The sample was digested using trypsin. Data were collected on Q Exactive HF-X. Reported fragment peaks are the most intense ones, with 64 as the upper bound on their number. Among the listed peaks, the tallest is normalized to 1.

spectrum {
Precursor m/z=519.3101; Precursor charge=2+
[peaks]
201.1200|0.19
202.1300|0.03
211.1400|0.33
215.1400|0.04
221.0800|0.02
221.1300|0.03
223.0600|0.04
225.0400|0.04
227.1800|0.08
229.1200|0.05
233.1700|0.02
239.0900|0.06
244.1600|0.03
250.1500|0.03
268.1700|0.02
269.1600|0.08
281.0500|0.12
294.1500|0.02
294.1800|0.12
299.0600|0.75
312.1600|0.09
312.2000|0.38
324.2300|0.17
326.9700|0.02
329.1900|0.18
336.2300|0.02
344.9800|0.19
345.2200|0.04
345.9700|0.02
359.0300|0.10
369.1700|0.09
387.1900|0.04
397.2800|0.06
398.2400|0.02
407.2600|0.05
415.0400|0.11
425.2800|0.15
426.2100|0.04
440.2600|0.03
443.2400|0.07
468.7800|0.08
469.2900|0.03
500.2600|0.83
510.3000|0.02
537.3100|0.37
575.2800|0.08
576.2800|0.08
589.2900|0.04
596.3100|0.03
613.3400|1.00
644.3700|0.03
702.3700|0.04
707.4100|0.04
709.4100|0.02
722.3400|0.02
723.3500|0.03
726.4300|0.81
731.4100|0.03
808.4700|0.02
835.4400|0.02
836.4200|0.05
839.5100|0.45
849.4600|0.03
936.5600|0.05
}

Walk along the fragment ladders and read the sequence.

The precursor, m/z 519.3101 with charge state 2+, has neutral mass 1036.606 Da.

The y series is read from the C-terminus and starts from water plus a proton (19.018):
y(n) 329.1900: +310.1722 = a gap that this step does not resolve
y(n) 443.2400: +114.0500 = N
y(n) 500.2600: +57.0200 = G
y(n) 613.3400: +113.0800 = L/I
y(n) 726.4300: +113.0900 = L/I
y(n) 839.5100: +113.0800 = L/I
y(n) 936.5600: +97.0500 = P
Gap from the last y ion to MH+: 101.05 = T

Result: TPLLLGN[gap 310.1722], incomplete where a mass is shown. L = Leu or Ile.

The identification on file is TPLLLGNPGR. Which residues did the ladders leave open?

310.1722 = PGR (calculated 310.175)
The peptide's calculated mass is 1036.603 Da.

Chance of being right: 0.99
Marked peaks: 329.1900 = y3 | 443.2400 = y4 | 500.2600 = y5 | 613.3400 = y6 | 726.4300 = y7 | 839.5100 = y8 | 936.5600 = y9 | 468.7800 = y9++ | 425.2800 = b4 | 426.2100 = y4-NH3 | 596.3100 = y6-NH3 | 709.4100 = y7-NH3 | 294.1800 = b3-H2O | 407.2600 = b4-H2O | 397.2800 = a4 | 510.3000 = p-H2O++ | 324.2300 = internal PLL | 398.2400 = internal LLGN